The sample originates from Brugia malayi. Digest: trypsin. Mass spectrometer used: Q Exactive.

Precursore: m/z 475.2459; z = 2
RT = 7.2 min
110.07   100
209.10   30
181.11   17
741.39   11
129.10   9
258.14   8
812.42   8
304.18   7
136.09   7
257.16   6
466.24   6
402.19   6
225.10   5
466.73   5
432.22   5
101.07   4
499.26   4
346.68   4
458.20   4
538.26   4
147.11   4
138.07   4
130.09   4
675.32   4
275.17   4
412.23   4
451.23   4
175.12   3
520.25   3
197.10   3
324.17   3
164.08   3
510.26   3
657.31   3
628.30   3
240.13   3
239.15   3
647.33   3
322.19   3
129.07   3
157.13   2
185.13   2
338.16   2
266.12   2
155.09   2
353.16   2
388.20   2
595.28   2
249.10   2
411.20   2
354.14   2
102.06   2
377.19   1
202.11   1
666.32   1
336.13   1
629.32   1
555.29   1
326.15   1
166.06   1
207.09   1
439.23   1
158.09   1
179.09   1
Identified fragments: 147.11 y1, 275.17 y2, 412.23 y3, 499.26 y4, 628.30 y5, 741.39 y6, 812.42 y7, 209.10 b2, 322.19 b3, 451.23 b4, 538.26 b5, 675.32 b6, 338.16 b6^2+, 402.19 b7^2+, 129.10 y1-18, 130.09 y1-17, 257.16 y2-18, 258.14 y2-17, 304.18 b3-18, 520.25 b5-18, 657.31 b6-18, 181.11 a2, 510.26 a5, 647.33 a6, 466.24 parent-18^2+, 466.73 parent-17^2+, 157.13 internal AL-28, 185.13 internal AL, 197.10 internal SH-28, 207.09 internal SH-18, 225.10 internal SH, 266.12 internal HQ, 336.13 internal ESH-18, 353.16 internal SHQ, 354.14 internal ESH, 101.07 Q immonium, 102.06 E immonium, 110.07 H immonium
Hits:
* HALESHQK - near certain, 99%
Mods: none
Calculated mass: 948.4777 Da
Error: -0.5 ppm
Cleavages seen: 7 of 7
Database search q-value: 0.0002
Measured neutral mass: 948.477 Da